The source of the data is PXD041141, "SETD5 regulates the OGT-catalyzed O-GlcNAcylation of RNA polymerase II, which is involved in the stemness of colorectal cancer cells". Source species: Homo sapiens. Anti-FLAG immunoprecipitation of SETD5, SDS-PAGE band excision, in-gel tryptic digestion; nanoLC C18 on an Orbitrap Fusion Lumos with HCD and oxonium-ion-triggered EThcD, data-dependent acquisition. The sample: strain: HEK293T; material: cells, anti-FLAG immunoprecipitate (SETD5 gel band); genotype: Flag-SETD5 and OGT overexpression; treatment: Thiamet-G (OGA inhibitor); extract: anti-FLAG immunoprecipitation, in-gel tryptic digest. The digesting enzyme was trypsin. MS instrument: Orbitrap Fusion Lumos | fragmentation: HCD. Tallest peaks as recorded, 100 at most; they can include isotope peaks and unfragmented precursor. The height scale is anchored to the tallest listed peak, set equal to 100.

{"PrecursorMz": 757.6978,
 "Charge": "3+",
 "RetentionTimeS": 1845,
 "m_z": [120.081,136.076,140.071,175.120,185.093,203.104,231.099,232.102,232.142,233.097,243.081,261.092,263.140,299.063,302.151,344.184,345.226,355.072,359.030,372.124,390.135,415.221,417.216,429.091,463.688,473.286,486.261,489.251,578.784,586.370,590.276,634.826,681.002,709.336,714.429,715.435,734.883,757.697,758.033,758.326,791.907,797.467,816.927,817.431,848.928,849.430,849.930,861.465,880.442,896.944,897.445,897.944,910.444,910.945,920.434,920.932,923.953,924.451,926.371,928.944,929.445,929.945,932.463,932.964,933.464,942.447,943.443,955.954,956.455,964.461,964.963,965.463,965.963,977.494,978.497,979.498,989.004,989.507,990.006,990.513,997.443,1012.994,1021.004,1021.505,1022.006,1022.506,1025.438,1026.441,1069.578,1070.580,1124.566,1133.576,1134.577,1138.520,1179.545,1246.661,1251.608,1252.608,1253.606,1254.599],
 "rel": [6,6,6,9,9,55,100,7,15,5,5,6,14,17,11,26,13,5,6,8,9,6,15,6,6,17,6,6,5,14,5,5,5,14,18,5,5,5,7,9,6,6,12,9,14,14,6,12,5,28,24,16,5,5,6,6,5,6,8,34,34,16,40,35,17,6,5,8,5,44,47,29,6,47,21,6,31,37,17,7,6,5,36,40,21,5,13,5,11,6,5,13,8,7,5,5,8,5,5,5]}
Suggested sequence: unknown